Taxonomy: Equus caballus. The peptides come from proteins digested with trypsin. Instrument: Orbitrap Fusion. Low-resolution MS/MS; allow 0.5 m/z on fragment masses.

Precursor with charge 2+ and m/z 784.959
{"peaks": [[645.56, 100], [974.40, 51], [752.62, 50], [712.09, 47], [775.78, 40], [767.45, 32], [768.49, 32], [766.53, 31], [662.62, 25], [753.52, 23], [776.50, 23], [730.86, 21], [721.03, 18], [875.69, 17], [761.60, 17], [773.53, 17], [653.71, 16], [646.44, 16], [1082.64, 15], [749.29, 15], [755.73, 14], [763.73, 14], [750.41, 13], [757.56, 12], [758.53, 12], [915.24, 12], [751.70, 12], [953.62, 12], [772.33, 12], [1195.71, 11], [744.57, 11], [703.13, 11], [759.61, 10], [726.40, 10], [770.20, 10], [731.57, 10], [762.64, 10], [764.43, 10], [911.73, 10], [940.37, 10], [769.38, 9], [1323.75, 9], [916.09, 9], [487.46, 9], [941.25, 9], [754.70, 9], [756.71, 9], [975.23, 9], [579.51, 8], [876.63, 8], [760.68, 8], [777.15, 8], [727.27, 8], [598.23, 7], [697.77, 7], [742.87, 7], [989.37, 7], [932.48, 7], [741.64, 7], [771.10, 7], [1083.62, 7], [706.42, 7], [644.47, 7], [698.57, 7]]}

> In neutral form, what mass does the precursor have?
Applying (m/z − 1.00728) × 2 yields 1567.903 Da.

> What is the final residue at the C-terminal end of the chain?
Lysine, symbol K.

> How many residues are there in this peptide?
Peptide length = 13 residues.

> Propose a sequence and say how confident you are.
#1 KRVEAQLQELQVK (99%)

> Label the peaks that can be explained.
- 487.46: y4
- 712.09: b12++ or y12-H2O++
- 721.03: y12++
- 726.40: y6-H2O
- 744.57: y6
- 775.78: p-H2O++
- 953.62: b8
- 1082.64: b9
- 1083.62: b9 M+1
- 1195.71: b10
- 1323.75: b11

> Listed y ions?
y4, y6 and y12.

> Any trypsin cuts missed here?
The peptide has 2, after K1 and R2.

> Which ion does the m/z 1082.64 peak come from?
mz=1082.64; ion=b9; description=the first 9 residues (KRVEAQLQE), charge 1+